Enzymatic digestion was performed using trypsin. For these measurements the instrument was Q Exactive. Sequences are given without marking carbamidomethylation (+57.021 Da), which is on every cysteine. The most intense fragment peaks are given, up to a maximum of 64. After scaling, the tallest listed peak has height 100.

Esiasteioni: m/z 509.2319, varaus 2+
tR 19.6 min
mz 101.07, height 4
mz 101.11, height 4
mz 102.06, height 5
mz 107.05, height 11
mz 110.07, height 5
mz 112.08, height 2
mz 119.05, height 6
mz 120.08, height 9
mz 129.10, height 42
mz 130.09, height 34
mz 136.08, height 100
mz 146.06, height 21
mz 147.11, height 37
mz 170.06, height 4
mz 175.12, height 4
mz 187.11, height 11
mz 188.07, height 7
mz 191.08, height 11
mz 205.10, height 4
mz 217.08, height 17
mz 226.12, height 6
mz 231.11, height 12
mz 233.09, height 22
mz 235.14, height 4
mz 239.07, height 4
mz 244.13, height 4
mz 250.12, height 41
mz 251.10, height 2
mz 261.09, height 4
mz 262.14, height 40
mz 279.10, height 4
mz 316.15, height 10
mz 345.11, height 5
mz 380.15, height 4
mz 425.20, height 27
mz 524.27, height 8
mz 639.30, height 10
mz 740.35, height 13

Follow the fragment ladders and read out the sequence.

The neutral mass of the precursor (m/z 509.2319, 2+) is 1016.449 Da.

y series, reading in from the C-terminus, initial value water plus a proton (19.018):
y1 147.11: +128.09 = K
y2 262.14: +115.03 = D
y3 425.20: +163.06 = Y
y4 524.27: +99.07 = V
y5 639.30: +115.03 = D
y6 740.35: +101.05 = T
Difference between MH+ and the last y ion: 277.11 = tentatively N + Y, order unknown

Reading, N- to C-terminus: (277.11 Da)TDVYDK (unresolved stretches are given as masses).

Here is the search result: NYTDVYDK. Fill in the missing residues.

NY weighs 277.106, for the gap of 277.11.
Its calculated mass is 1016.445 Da, and the precursor gives 1016.449.

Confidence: 99%
Assigned peaks:
101.11 imm K
129.10 y1-H2O
130.09 y1-NH3
136.08 imm Y
147.11 y1
217.08 int TD
244.13 y2-H2O
250.12 a2
251.10 int YD-CO
261.09 b2-NH3
262.14 y2
279.10 int YD
316.15 int TDV
380.15 int YTD
425.20 y3
524.27 y4
639.30 y5
740.35 y6